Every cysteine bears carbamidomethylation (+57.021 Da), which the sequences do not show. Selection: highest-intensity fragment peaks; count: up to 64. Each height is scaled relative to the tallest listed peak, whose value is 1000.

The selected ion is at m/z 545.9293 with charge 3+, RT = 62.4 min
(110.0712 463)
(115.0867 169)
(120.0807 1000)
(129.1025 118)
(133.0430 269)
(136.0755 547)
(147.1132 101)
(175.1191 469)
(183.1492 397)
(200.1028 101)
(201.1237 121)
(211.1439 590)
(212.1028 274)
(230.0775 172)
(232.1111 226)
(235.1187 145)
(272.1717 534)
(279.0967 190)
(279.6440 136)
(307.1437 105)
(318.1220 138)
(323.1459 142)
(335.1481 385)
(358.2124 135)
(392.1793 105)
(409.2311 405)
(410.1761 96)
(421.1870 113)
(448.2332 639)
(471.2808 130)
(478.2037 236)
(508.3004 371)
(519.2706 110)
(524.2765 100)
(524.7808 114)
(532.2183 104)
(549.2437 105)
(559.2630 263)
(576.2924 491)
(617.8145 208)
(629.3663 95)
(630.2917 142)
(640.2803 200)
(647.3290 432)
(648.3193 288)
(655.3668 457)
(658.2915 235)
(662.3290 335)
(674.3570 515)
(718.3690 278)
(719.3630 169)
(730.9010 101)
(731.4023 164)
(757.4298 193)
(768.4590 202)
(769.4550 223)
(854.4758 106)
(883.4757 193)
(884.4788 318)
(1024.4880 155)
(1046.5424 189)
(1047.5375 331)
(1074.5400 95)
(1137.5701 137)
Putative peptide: DNLELQNFLQNCK (confident)
Elemental formula: C69H110N20O24S
Error: -3.8 ppm
Bond coverage: 6 of 12
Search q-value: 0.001
Taxon: Mus musculus
Precursor neutral mass: 1634.766 Da
Order not shown by the fragments: D1-N2, L3-F8
Peak annotations: y1 = 147.1132, y2 = 307.1437, y3 = 421.1870, y4 = 549.2437, y5 = 662.3290, b2 = 230.0775, y1-H2O = 129.1025, y4-NH3 = 532.2183, Imm-F = 120.0807, Imm-C(cam) = 133.0430

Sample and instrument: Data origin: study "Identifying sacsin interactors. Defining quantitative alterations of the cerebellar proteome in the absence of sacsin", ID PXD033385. Species listed for the study: Homo sapiens and Mus musculus. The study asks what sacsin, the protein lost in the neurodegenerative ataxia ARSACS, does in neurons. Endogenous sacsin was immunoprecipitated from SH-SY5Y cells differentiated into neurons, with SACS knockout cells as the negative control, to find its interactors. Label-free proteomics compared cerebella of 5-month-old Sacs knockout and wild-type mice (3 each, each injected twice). Sample details: strain: C57BL/6; material: cerebellum; genotype: Sacs knockout; extract: whole tissue lysate (8 M urea); method: Orbitrap Exploris 480. The protease here was trypsin. Fragmentation method: HCD.